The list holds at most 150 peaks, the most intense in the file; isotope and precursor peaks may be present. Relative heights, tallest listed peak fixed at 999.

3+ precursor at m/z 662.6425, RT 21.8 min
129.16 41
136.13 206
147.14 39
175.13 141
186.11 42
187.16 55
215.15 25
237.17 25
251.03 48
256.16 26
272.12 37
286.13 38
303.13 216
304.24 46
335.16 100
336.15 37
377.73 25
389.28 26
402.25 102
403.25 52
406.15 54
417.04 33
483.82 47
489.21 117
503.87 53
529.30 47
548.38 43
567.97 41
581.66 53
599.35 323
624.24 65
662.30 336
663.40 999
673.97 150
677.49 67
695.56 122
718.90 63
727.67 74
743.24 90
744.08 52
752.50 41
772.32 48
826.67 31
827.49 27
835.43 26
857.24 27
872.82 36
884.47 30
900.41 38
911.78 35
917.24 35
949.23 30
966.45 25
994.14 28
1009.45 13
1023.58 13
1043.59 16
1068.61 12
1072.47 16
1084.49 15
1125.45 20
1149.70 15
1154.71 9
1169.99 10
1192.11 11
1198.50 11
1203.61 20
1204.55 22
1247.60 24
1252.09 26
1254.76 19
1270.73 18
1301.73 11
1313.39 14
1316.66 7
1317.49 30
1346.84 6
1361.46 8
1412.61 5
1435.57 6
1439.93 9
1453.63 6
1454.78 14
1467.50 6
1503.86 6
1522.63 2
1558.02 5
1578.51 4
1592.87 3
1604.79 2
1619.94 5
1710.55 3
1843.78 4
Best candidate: YGNVVHLYERDC[Trioxidation]SVQR (confidence 85%)
Modifications: trioxidation on C12 | Elemental formula: C83H128N26O29S | Calculated monoisotopic mass: 1984.9061 Da | Intensity explained: 24% | Cleavages seen: 9 of 15 | Neutral mass: 1984.906 Da
Fragment annotation:
175.13 → y1 +R
303.13 → y2 +Q
402.25 → y3 +V
489.21 → y4 +S
1316.66 → y10
1453.63 → y11 +H
727.67 → y11(2+)
826.67 → y13(2+) +VV
911.78 → y15(2+) +GN
335.16 → b3 +YGN
673.97 → b11(2+)
286.13 → y2-NH3
136.13 → immonium Y

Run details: Source organism: Xenopus laevis. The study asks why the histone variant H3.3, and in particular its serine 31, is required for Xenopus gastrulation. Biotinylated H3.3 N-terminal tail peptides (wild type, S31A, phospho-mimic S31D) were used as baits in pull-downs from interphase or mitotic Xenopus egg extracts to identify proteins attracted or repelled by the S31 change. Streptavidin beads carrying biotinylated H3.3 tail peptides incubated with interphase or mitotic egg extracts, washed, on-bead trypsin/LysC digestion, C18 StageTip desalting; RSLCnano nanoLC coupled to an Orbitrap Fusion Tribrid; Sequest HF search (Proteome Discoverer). Conditions of this sample: material: egg extract; extract: biotinylated H3.3 N-terminal tail peptide pull-down, streptavidin beads. The proteins had been digested by trypsin. MS/MS fragmentation: HCD. MS2 resolution: low (0.5 m/z tolerance).